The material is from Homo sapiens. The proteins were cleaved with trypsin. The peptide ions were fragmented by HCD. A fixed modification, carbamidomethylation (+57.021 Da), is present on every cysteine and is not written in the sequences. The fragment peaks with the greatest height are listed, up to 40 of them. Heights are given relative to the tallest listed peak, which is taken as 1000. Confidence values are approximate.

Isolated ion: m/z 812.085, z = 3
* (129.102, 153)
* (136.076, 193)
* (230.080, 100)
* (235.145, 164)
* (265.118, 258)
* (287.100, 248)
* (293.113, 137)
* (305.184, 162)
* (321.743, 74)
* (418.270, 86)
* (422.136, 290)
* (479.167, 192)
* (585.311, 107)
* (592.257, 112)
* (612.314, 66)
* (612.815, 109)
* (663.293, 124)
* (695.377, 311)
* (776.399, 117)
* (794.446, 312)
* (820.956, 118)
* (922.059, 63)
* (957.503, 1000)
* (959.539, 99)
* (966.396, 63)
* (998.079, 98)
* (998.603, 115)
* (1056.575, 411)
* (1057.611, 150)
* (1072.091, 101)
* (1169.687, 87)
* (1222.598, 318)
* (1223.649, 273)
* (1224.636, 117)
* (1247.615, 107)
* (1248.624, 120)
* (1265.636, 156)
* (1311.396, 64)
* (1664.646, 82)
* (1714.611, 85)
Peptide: EYM[Oxidation]GLAIKNDNLVYVYNLGTK
Confidence in the match: strong
Formula: C110H172N26O34S
Matched intensity: 58%
Bonds covered: 9 of 20
Source protein: Laminin subunit alpha-4 (LAMA4, Q16363)
Species: Homo sapiens
Observed mass: 2433.233 Da
Residues whose order the peaks leave open: E1-Y2, M3-I7, K8-N11, Y16-N17, G19-K21
Fragment annotation: 129.102 is y1-18 | 136.076 is Imm-Y | 230.080 is int(ND) | 265.118 is a2 | 293.113 is b2 | 305.184 is y3 | 418.270 is y4 | 422.136 is b3-18 | 479.167 is b4-18 | 592.257 is b5-18 | 663.293 is b6-18 | 695.377 is y6 | 794.446 is y7 | 820.956 is y14^2+ | 957.503 is y8 | 1056.575 is y9 | 1169.687 is y10